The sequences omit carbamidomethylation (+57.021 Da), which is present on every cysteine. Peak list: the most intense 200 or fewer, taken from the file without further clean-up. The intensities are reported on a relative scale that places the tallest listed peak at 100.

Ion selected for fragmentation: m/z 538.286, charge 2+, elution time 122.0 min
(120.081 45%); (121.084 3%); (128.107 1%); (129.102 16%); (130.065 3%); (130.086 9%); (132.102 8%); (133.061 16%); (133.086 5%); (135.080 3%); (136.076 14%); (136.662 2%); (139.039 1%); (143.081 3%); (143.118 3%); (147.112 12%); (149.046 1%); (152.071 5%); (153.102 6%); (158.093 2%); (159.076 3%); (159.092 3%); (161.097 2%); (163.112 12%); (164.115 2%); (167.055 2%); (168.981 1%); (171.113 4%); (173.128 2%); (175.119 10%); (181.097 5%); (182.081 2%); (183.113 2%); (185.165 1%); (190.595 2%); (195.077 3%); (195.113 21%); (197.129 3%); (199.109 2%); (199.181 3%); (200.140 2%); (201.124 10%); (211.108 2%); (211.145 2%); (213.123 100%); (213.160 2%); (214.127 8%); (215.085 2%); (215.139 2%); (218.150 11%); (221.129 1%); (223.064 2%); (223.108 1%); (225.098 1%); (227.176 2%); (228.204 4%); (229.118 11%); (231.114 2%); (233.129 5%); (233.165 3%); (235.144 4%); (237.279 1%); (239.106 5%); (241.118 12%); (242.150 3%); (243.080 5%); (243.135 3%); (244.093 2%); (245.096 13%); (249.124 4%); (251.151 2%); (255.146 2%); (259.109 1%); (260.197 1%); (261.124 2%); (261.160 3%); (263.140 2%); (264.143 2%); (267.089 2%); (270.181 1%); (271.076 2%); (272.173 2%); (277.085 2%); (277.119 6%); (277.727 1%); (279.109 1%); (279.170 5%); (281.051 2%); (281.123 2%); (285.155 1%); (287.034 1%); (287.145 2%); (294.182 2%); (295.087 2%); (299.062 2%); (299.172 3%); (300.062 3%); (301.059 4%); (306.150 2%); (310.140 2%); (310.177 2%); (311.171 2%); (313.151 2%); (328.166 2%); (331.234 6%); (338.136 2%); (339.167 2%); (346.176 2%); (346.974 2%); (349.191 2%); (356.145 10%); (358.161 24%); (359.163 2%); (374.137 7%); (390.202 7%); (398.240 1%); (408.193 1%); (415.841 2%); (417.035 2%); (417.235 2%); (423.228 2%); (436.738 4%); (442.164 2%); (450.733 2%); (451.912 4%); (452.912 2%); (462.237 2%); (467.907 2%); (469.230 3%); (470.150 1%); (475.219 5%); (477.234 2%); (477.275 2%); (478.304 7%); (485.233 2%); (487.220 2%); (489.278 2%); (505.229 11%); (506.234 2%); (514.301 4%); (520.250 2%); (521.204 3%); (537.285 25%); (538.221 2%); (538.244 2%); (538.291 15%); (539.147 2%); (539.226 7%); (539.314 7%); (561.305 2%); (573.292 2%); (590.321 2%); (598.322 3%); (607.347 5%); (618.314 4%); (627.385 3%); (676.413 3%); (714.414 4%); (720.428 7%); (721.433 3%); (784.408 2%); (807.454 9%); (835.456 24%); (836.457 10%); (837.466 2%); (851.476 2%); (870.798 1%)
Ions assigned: 120.081 is imm. F, 121.084 is imm. F isotope, 129.102 is y1-H2O, 130.086 is y1-NH3, 147.112 is y1, 200.140 is y2-H2O, 201.124 is y2-NH3, 213.123 is a2, 214.127 is a2 isotope, 215.139 is int LE-CO, 218.150 is y2, 223.108 is b2-H2O, 229.118 is int DL, 233.165 is int FL-CO, 241.118 is b2, 243.135 is int LE, 249.124 is int EF-CO, 259.109 is int EF-H2O, 261.160 is int FL, 277.119 is int EF, 331.234 is y3, 338.136 is b3-H2O, 356.145 is b3, 358.161 is int DLE, 359.163 is int DLE isotope, 390.202 is int LEF, 469.230 is b4, 478.304 is y4, 505.229 is int DLEF, 506.234 is int DLEF isotope, 538.291 is parent²⁺, 590.321 is y5-NH3, 607.347 is y5, 720.428 is y6, 721.433 is y6 isotope, 835.456 is y7, 836.457 is y7 isotope, 837.466 is y7 2nd isotope
Possible peptides:
1. (+26)-DVDLEFLAK | 0.80
2. something else | 0.20
Observed mass: 1074.557 Da

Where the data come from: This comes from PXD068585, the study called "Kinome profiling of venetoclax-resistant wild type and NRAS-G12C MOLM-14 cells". The origin of the sample is Homo sapiens. Sample conditions: strain: MOLM-14; material: cells; genotype: NRAS G12C; extract: multiplexed kinase inhibitor bead enrichment. Peptides were produced with trypsin as the protease. MS/MS on Q Exactive HF, fragmentation by HCD.